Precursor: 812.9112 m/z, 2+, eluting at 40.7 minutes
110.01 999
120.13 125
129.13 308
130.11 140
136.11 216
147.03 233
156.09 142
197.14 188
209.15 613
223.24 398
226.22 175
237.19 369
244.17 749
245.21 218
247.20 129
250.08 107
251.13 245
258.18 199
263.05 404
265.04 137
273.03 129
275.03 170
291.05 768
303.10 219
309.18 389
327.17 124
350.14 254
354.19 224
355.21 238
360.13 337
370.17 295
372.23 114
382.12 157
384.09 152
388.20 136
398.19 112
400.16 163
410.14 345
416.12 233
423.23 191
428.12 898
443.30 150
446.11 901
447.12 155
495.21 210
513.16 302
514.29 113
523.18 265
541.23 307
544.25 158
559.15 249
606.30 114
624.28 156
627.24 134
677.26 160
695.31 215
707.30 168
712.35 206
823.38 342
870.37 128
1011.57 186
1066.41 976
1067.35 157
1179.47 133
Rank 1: (ac)-EHHIPVYYTAQPK 80%
Peak assignments:
147.03	y1
244.17	y2
372.23	y3
443.30	y4
544.25	y5
707.30	y6
870.37	y7
1066.41	y9
1179.47	y10
309.18	b2
446.11	b3
559.15	b4
129.13	y1-H2O
226.22	y2-H2O
355.21	y3-NH3
291.05	b2-H2O
428.12	b3-H2O
354.19	y3-H2O or y6++
541.23	b4-H2O or b8++
110.01	imm(H)
136.11	imm(Y)
447.12	b3 isotope
1067.35	y9 isotope

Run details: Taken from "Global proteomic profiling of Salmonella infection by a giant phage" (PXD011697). Organism of origin: Salmonella phage SPN3US. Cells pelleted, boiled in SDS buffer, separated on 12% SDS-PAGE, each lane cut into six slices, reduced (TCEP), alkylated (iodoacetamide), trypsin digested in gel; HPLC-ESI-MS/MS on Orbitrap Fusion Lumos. Experimental condition: material: cells; medium: M9CA medium with glucose. The protease used was trypsin. These spectra were measured on Orbitrap Fusion Lumos. MS2 resolution: low (0.5 m/z tolerance).